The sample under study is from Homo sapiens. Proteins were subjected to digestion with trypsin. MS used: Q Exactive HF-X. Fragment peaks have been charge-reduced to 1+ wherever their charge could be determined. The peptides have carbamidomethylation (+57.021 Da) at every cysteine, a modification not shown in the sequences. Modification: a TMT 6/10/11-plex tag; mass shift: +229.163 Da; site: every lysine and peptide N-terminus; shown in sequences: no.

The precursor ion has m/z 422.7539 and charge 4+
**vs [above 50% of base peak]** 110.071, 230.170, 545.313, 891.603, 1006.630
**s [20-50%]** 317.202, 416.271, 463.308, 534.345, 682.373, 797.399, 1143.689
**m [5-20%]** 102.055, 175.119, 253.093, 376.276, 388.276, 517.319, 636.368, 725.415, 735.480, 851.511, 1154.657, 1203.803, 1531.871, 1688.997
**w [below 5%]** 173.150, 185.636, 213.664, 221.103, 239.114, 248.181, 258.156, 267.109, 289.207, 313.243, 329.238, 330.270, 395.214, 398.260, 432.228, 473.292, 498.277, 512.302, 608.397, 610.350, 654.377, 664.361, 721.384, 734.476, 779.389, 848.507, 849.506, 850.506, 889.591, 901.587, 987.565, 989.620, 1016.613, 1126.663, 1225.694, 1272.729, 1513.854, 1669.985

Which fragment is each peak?
* 376.276 = y1
* 463.308 = y2
* 534.345 = y3
* 891.603 = y4
* 1006.630 = y5
* 1143.689 = y6
* 1272.729 = y7
* 317.202 = b1
* 416.271 = b2
* 545.313 = b3
* 682.373 = b4
* 797.399 = b5
* 1154.657 = b6
* 1225.694 = b7
* 1126.663 = y6-17
* 398.260 = b2-18
* 664.361 = b4-18
* 779.389 = b5-18
* 289.207 = a1
* 388.276 = a2
* 517.319 = a3
* 654.377 = a4
* 239.114 = int EH-28
* 253.093 = int HD
* 267.109 = int EH
* 473.292 = int DK
* 610.350 = int HDK
* 102.055 = immonium E
* 110.071 = immonium H
* 230.170 = tag ion

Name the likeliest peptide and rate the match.
SVEHDKASK (0.99)

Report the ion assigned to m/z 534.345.
m/z 534.345: y3, the last 3 residues (ASK), charge 1+.